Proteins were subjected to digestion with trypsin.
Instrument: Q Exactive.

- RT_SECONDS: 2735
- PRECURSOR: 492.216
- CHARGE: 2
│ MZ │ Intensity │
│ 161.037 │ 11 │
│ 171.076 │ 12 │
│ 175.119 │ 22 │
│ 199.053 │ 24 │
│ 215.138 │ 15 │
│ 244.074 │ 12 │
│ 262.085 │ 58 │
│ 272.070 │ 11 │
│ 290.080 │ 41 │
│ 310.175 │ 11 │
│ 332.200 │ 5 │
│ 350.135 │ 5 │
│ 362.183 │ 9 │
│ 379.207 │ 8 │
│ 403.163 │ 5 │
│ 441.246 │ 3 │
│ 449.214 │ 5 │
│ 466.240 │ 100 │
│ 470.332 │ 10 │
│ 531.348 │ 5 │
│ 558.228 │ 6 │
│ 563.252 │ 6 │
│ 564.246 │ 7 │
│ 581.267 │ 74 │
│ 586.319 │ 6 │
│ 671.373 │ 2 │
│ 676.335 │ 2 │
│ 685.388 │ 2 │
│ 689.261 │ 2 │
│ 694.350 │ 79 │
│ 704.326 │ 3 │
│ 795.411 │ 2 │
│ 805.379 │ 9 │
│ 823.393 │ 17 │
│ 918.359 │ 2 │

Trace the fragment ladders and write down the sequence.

The precursor ion (m/z 492.216, charge 2+) has a neutral mass of 982.417 Da.

y series, reading in from the C-terminus, initial value water plus a proton (19.018):
y1 175.119: +156.101 = R
y3 379.207: +204.088 = a mass that would fit F + G
y4 466.240: +87.033 = S
y5 581.267: +115.027 = D
y6 694.350: +113.083 = L/I
y7 823.393: +129.043 = E
Subtract the last y ion from the whole peptide (MH+): 160.03 = C(+57.02)

b ladder from the N-terminus, baseline proton = 1.007:
b2 290.080: +289.073 = a mass that would fit C(+57.02) + E
b3 403.163: +113.083 = L/I

These steps get as far as C(cam)ELDS{204.088}R, leaving the gaps open. L is written for L/I.

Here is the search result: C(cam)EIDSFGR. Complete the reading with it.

FG accounts for the 204.088 gap (calc. 204.090).
Calculated mass 982.418 Da; observed 982.417 Da.

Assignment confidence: 0.99
Peak labels: 175.119 [y1 +R]; 379.207 [y3 +FG]; 466.240 [y4 +S]; 581.267 [y5 +D]; 694.350 [y6 +I]; 823.393 [y7 +E]; 290.080 [b2 +C(cam)E]; 403.163 [b3 +I]; 362.183 [y3-NH3]; 449.214 [y4-NH3]; 563.252 [y5-H2O]; 564.246 [y5-NH3]; 676.335 [y6-H2O]; 805.379 [y7-H2O]; 272.070 [b2-H2O]; 262.085 [a2]; 350.135 [internal DSF]